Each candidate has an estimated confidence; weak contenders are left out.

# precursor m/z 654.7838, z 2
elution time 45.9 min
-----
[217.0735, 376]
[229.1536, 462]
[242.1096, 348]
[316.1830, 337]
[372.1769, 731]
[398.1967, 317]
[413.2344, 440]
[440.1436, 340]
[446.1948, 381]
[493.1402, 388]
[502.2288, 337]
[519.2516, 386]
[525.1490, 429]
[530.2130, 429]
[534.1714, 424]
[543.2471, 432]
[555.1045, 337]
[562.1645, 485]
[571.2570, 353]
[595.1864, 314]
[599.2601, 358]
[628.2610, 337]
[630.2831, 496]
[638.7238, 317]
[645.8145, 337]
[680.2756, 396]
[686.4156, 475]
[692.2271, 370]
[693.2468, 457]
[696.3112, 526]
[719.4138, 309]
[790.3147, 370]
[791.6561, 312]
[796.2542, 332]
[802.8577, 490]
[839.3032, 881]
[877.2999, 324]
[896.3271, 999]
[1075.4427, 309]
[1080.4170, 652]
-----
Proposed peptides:
1) SQGVFC(cam)C(cam)GPSPL | almost certain, 99%
PTMs: carbamidomethylation on C6 and carbamidomethylation on C7; Molecular formula: C55H85N15O18S2; Calculated monoisotopic mass: 1307.5638 Da; Precursor mass error: -8.2 ppm; Peptide ends: one end was not made by the enzyme; Order not fixed by the main ion series: S1-F5, P11-L12
Identified fragments: 229.1536 y2, 242.1096 GPS internal, 316.1830 y3, 413.2344 y4, 502.2288 b5-17, 519.2516 b5, 525.1490 FC(cam)C(cam)G internal, 630.2831 y6, 790.3147 y7, 839.3032 b7, 896.3271 b8, 1075.4427 y10-18, 1080.4170 b10

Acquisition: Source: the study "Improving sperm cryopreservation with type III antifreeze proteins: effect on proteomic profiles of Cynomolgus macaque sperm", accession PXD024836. The proteins were cleaved with trypsin. MS used: timsTOF Pro.